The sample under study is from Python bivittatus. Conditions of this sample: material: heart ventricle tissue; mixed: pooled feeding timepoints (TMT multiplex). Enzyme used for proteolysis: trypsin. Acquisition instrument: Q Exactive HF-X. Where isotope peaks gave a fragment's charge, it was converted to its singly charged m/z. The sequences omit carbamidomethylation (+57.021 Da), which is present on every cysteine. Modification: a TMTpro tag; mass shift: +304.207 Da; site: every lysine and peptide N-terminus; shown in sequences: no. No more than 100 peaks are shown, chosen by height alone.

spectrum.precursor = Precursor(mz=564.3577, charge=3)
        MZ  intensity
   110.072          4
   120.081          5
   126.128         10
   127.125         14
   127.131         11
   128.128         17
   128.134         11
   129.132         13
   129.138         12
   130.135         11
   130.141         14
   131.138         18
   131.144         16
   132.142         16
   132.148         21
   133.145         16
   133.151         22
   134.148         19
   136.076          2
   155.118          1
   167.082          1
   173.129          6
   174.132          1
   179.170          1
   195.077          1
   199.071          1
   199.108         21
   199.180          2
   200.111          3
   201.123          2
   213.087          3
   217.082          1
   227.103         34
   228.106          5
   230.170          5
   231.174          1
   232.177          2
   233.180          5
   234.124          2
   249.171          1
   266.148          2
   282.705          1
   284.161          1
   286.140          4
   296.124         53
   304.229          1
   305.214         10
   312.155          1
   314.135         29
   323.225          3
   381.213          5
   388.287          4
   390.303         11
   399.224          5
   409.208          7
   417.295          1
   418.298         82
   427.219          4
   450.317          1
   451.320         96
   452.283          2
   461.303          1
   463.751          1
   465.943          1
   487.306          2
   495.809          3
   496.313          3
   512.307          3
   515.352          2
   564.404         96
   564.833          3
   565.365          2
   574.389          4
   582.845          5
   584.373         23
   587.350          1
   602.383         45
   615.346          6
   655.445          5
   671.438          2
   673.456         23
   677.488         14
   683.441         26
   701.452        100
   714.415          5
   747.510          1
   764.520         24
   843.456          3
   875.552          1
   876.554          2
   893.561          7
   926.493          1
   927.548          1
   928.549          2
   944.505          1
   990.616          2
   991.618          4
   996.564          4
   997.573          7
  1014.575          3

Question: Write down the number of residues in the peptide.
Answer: 10 residues in total.

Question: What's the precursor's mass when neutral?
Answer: Mass (neutral) 1690.051 Da, computed as (m/z − 1.00728) × 3.

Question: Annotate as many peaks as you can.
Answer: 126.13 -> reporter, 127.13 -> reporter, 127.13 -> reporter, 128.13 -> reporter, 128.13 -> reporter, 129.13 -> reporter, 129.14 -> reporter, 130.14 -> reporter, 130.14 -> reporter, 131.14 -> reporter, 131.14 -> reporter, 132.14 -> reporter, 132.15 -> reporter, 133.15 -> reporter, 133.15 -> reporter, 134.15 -> reporter, 173.13 -> internal SL-28, 174.13 -> internal SL-28 iso1, 199.07 -> internal ES-18, 199.11 -> internal PE-28, 200.11 -> internal PE-28 iso1, 201.12 -> internal SL, 217.08 -> internal ES, 227.10 -> internal PE, 228.11 -> internal PE iso1, 266.15 -> internal PSV-18, 282.71 -> y2^2+, 284.16 -> internal PSV, 296.12 -> internal PES-18, 305.21 -> intact tag, 314.14 -> internal PES, 381.21 -> internal PSVP, 390.30 -> a1, 418.30 -> b1, 427.22 -> internal PESL, 451.32 -> y1, 495.81 -> y6^2+, 496.31 -> y6^2+ iso1, 515.35 -> b2, 574.39 -> a3, 584.37 -> b3-18, 602.38 -> b3, 673.46 -> a4, 677.49 -> y3, 683.44 -> b4-18, 701.45 -> b4, 764.52 -> y4, 875.55 -> y5-18, 893.56 -> y5, 927.55 -> b6, 990.62 -> y6, 996.56 -> b7-18, 1014.58 -> b7

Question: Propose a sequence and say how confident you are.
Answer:
1. LPSVPESLLK (99%)

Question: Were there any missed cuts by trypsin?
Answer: The peptide contains none.